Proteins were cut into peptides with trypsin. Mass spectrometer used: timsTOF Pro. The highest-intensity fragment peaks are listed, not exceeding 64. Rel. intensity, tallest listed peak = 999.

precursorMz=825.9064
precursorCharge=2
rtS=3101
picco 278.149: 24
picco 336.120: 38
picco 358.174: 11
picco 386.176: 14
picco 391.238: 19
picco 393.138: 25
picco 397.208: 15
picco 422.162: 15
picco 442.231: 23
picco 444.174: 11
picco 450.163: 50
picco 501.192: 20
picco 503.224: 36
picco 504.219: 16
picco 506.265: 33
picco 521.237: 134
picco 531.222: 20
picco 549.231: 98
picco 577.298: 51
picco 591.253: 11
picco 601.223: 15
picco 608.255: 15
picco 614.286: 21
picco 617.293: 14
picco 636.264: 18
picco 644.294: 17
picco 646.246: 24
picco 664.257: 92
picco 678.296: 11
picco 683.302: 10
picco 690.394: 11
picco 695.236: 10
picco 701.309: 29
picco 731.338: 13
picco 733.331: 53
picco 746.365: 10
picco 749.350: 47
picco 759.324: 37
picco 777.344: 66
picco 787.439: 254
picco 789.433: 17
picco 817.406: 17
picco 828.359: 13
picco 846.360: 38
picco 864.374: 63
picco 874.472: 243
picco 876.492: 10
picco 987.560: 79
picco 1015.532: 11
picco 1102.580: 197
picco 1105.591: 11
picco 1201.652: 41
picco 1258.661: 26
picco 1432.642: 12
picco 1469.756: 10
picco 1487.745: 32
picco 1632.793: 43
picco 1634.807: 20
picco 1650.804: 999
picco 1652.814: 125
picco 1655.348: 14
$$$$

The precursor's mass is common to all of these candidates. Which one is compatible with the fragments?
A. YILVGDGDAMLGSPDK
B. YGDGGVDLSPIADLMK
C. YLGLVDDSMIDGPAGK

It's B: YGDGGVDLSPIADLMK.

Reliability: firm
Peak assignments: 391.24 (y3), 506.27 (y4), 577.30 (y5), 690.39 (y6), 787.44 (y7), 874.47 (y8), 987.56 (y9), 1102.58 (y10), 1201.65 (y11), 1258.66 (y12), 1487.75 (y15), 336.12 (b3), 393.14 (b4), 450.16 (b5), 549.23 (b6), 664.26 (b7), 777.34 (b8), 864.37 (b9), 531.22 (b6-H2O), 646.25 (b7-H2O), 759.32 (b8-H2O), 846.36 (b9-H2O), 521.24 (a6), 636.26 (a7), 749.35 (a8), 1650.80 (precursor), 397.21 (int PIAD)